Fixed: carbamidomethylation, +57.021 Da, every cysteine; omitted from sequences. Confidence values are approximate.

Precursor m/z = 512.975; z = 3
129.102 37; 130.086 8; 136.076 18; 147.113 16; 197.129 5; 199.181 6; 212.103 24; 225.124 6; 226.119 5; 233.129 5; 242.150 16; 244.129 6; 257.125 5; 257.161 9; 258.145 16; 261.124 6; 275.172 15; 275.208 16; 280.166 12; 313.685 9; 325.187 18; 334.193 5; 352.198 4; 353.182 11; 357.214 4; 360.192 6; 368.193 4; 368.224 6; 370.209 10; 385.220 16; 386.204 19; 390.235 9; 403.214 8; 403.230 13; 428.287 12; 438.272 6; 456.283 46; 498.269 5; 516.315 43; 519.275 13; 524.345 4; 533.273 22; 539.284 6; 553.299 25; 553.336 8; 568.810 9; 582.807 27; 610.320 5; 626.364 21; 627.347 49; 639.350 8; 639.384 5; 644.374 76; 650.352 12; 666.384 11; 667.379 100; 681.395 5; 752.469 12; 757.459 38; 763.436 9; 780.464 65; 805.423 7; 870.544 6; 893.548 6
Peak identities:
- b6, 667.38
- y5, 644.37
- b7, 780.46
- y5-NH3, 627.35
- b4, 456.28
- y4, 516.32
- y6, 757.46
- y1-H2O, 129.10
- int. PN, 212.10
- y3-NH3, 386.20
- b6-H2O 2+, 325.19
- y3-H2O, 385.22
- int. LQ, 242.15
- y1, 147.11
- y2-NH3, 258.15
- y2, 275.17
- y3, 403.23
- b6-NH3, 650.35
- a7, 752.47
- a4, 428.29
- int. QLQ, 370.21
- y2-H2O, 257.16
- b7-NH3, 763.44
- b5, 553.34
- y1-NH3, 130.09
- b8, 893.55
- b4-H2O, 438.27
- y7, 870.54
- int. VP, 197.13
- b6 2+, 334.19
- int. QLQQ, 498.27
- a6, 639.38
- int. QQ, 257.13
- b3, 357.21
Peptide call: KIDVPNLLQLQQK
ID confidence: 99%
PTMs: none | Calculated monoisotopic mass: 1535.9035 Da | Bond coverage: 10 of 12 | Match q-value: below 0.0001 | From protein: DNA-directed RNA polymerase subunit beta (rpoB, A0AA86AJL6) | Taxon: Sulfurospirillum multivorans | Observed mass: 1535.903 Da

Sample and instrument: The study's record names Sulfurospirillum multivorans and Sulfurospirillum cavolei NBRC 109482. The sample: material: cells; extract: crude extract, short SDS gel cleanup. Cleavage enzyme: trypsin. Which instrument and fragmentation? Orbitrap Fusion and HCD.